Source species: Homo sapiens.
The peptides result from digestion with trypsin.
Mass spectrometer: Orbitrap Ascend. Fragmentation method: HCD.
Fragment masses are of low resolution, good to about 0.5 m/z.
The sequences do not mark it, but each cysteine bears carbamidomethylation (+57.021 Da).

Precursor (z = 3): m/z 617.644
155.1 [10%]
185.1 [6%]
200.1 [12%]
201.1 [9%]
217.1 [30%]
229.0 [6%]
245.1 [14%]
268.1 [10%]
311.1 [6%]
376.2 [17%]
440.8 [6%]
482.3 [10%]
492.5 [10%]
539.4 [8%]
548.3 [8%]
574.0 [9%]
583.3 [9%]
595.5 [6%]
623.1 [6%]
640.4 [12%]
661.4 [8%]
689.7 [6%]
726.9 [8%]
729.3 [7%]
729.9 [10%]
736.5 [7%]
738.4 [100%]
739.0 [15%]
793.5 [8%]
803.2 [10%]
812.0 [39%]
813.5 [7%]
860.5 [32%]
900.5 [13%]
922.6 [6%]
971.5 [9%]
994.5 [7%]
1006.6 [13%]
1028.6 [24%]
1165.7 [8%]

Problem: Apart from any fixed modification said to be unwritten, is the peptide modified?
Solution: Yes. What should be reported: a heavy SILAC label on K17.

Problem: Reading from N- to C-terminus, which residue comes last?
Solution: Lysine (K)

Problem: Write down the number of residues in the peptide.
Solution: Peptide length = 17 residues.

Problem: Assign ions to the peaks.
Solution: 155.1 -> y1 | 229.0 -> b2 | 268.1 -> y2 | 376.2 -> b3 | 440.8 -> b8(2+) | 482.3 -> y4 | 574.0 -> y16(3+) | 583.3 -> y11(2+) | 640.4 -> y12(2+) | 689.7 -> y13(2+) | 726.9 -> b14-18(2+) | 738.4 -> y14(2+) | 803.2 -> y15-18(2+) | 812.0 -> y15(2+) | 813.5 -> y7 | 860.5 -> y16(2+) | 900.5 -> y8 | 971.5 -> y9 | 1028.6 -> y10 | 1165.7 -> y11

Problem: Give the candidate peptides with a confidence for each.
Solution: MPFPVNHGASSEDTLLK(+8.01)
Match confidence: secure

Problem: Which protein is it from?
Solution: Ubiquitin carboxyl-terminal hydrolase isozyme L1 (UCHL1, P09936), residues 179 to 195.